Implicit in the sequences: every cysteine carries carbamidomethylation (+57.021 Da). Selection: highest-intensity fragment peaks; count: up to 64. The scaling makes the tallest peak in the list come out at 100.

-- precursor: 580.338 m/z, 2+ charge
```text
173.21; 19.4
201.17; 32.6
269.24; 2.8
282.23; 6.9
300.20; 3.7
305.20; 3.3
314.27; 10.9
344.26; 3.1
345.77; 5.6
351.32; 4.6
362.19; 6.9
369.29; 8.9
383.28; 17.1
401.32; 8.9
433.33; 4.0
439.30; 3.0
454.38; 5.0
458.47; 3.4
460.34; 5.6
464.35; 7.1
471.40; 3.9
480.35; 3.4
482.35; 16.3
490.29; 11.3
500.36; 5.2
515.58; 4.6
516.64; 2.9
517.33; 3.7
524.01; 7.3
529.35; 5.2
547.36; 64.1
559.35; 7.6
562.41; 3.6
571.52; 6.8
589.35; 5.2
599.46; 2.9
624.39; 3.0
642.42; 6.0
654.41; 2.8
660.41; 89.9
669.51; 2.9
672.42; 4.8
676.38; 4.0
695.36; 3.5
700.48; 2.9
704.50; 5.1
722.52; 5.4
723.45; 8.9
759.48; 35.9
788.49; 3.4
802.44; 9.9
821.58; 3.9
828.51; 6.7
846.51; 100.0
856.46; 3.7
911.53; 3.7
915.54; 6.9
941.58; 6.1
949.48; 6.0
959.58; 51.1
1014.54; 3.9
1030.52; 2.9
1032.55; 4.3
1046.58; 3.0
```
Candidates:
* SLLSVIGGAGTGK, very strong
Share of listed intensity explained: 71%
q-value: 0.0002
Observed mass: 1158.661 Da
Residues the ladder does not order: S1-L2, T11-K13
Assigned peaks: {"a2": 173.21, "b2": 201.17, "y3": 305.20, "b3": 314.27, "y4-H2O": 344.26, "y4": 362.19, "b4-H2O": 383.28, "b4": 401.32, "y5": 433.33, "y11^2": 480.35, "b5-H2O": 482.35, "y6": 490.29, "b5": 500.36, "y7-H2O": 529.35, "y7": 547.36, "y8": 660.41, "y9": 759.48, "y10-H2O": 828.51, "y10": 846.51, "y11-H2O": 941.58, "y11": 959.58}

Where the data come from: The study cultivates the Antarctic nanohaloarchaeon Candidatus Nanohaloarchaeum antarcticus and shows it depends on the haloarchaeal host Halorubrum lacusprofundi. Proteomics of an enrichment co-culture rich in the nanohaloarchaeon assessed its metabolic pathways and the very large SPEARE protein. Protein from one culture was separated by gel electrophoresis into molecular-weight slices, and each slice was analysed. Recorded for this sample: run type: fraction series; organism: Candidatus Nanohaloarchaeum antarcticus with Halorubrum lacusprofundi (enrichment co-culture); material: cells (whole cell protein extract); extract: SDS-PAGE gel slice, in-gel trypsin digest; fraction: gel slice 52-95 kDa. Proteins were subjected to digestion with trypsin. Spectra from Orbitrap Fusion Lumos. Fragment masses are of low resolution, good to about 0.5 m/z.